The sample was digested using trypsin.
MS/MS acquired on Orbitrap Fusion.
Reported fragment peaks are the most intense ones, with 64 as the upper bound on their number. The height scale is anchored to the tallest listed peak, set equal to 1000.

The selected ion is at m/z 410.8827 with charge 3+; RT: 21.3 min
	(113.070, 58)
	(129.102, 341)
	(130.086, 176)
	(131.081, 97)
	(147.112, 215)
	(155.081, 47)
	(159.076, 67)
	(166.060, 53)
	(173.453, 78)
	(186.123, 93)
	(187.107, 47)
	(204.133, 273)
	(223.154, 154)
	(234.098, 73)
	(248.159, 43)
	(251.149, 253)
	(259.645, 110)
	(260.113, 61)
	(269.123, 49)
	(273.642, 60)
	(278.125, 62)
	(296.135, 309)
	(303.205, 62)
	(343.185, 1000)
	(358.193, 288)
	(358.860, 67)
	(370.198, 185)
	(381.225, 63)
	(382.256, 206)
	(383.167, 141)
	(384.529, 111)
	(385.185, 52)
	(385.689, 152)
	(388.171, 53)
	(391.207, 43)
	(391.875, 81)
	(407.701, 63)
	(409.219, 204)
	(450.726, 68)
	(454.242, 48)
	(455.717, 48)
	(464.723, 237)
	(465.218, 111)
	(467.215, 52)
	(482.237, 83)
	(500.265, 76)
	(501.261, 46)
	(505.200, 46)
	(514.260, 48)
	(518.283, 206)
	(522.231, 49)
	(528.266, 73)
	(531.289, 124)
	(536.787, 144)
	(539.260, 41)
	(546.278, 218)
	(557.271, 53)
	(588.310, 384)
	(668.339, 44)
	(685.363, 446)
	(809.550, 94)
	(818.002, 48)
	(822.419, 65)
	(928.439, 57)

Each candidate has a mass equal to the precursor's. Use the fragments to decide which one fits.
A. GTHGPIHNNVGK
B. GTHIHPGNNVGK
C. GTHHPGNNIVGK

GTHIHPGNNVGK (B).

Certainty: 99%
Identified fragments:
- y1-H2O, 129.102
- y1-NH3, 130.086
- a2, 131.081
- y1, 147.112
- int. PG, 155.081
- b2, 159.076
- y2-H2O, 186.123
- y2-NH3, 187.107
- y2, 204.133
- int. HI-CO, 223.154
- int. HI, 251.149
- int. PGN, 269.123
- b5++, 273.642
- b3-H2O, 278.125
- b3, 296.135
- y3, 303.205
- y7++, 343.185
- y10+++, 358.193
- a4, 381.225
- int. PGNN, 383.167
- int. GNNV, 385.185
- b4-H2O, 391.207
- y11+++, 391.875
- b8++, 407.701
- b4, 409.219
- b9-H2O++, 455.717
- b9++, 464.723
- int. PGNNV, 482.237
- b10++, 514.260
- a5, 518.283
- b5-H2O, 528.266
- y5, 531.289
- y10++, 536.787
- int. PGNNVG, 539.260
- b5, 546.278
- y6, 588.310
- y7-NH3, 668.339
- y7, 685.363
- y8, 822.419
- b9, 928.439